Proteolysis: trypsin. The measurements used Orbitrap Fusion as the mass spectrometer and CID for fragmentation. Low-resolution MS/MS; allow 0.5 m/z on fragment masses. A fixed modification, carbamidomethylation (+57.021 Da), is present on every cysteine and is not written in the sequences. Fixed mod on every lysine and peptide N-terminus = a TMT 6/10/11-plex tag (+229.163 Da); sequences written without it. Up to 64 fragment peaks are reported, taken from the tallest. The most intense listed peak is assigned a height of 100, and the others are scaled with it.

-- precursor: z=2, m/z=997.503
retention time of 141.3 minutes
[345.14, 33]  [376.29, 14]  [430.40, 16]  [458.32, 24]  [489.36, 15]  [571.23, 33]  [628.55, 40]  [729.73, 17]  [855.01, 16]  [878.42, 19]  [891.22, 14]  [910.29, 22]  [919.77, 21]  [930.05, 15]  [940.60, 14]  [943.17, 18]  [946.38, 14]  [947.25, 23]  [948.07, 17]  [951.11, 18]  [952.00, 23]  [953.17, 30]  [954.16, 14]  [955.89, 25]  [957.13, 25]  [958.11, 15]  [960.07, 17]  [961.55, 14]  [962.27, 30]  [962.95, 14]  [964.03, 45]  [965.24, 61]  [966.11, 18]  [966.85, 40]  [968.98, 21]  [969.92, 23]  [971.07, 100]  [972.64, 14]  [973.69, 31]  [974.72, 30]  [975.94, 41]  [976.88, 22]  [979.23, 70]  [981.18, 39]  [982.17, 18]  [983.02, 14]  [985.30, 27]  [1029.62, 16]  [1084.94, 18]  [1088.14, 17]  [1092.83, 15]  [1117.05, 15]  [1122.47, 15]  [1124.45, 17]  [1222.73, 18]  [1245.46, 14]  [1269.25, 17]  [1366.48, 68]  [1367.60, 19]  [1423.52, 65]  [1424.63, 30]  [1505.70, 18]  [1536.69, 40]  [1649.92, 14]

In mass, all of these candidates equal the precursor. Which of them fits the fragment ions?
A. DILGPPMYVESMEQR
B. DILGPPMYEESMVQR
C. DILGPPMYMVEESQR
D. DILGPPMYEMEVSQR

D - DILGPPMYEMEVSQR. b and y ion matches: 12 for A, 13 for B, 12 for C and 15 for D.

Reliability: confident, 99%
Identified fragments: 1366.48 y11; 1423.52 y12; 1536.69 y13; 628.55 b4; 345.14 b1; 571.23 b3; 1424.63 y12 isotope; 458.32 b2; 878.42 y7; 1367.60 y11 isotope; 1505.70 b11; 1269.25 y10; 430.40 a2; 489.36 y4; 1245.46 b9; 1649.92 y14